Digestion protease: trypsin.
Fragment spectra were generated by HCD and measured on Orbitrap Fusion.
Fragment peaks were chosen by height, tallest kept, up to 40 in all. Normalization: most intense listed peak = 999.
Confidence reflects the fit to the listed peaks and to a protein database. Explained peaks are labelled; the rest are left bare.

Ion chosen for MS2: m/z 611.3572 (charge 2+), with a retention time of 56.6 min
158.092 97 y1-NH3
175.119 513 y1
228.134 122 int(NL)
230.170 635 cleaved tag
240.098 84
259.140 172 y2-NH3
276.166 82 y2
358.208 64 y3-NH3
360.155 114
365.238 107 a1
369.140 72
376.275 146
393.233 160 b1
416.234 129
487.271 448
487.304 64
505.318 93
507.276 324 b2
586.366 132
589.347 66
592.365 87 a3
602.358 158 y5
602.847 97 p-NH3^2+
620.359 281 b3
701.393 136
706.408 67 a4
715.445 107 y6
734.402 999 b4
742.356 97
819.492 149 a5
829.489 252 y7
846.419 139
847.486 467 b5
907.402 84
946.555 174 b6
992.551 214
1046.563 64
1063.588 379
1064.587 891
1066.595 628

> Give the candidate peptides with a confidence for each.
[+229.1629]-YNLNIVTR
P(correct): 90%
Not ruled out: none in contention

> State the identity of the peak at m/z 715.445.
mz=715.445; ion=y6; description=the last 6 residues (LNIVTR), charge 1+

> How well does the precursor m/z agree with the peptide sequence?
The computed m/z is 611.3613; the error is therefore -6.7 ppm.

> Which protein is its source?
LD05679p (Lipt1, Q8SX78), residues 155 to 162.

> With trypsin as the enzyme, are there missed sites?
It has none.